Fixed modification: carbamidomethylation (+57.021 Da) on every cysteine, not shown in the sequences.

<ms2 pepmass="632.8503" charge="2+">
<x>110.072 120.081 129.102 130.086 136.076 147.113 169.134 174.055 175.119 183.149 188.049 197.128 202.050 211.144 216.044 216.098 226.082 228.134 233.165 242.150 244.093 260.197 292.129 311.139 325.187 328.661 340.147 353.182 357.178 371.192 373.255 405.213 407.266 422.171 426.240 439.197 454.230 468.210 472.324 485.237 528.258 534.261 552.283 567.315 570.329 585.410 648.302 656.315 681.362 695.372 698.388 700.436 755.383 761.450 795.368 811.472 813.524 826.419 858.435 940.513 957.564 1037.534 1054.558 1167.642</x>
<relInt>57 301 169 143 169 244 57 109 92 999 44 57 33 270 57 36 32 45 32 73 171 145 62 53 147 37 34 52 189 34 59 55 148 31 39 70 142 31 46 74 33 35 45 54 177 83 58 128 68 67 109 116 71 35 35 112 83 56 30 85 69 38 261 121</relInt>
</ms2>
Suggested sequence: PLNEIQYFLK [0.99]
Mods: none | Elemental formula: C61H93N13O16 | Cleavages seen: 9 of 9 | Taxon: Spodoptera frugiperda | Order taken from the database: none
Peak identities: a2 = 183.149; F immonium = 120.081; b2 = 211.144; y8 = 1054.558; y1 = 147.113; internal LNE = 357.178; y4 = 570.329; internal NE = 244.093; Y immonium = 136.076; y1-18 = 129.102; y3 = 407.266; b3 = 325.187; y2 = 260.197; y1-17 = 130.086; b4 = 454.230; y9 = 1167.642; y6 = 811.472; y5 = 698.388; y7 = 940.513; internal NEIQ = 485.237; internal IQ = 242.150; internal QYF = 439.197; y5-17 = 681.362; b6 = 695.372; internal QY = 292.129; internal IQY = 405.213; b5 = 567.315; internal YF = 311.139; internal EIQ-18 = 353.182; internal LN = 228.134; internal IQYF = 552.283; y8-17 = 1037.534; internal NE-28 = 216.098; internal EIQ = 371.192; internal NE-18 = 226.082; b7 = 858.435

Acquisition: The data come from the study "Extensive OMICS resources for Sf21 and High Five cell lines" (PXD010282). Species listed for the study: Spodoptera frugiperda and Trichoplusia ni. Sample conditions: strain: Sf21; material: cells; extract: tryptic peptides, high pH reversed-phase prefractionated; method: MaxQuant Andromeda peak list, HCD FTMS. Protease for the digest: trypsin. Fragments with a clear isotope pattern were recalculated as singly charged ions.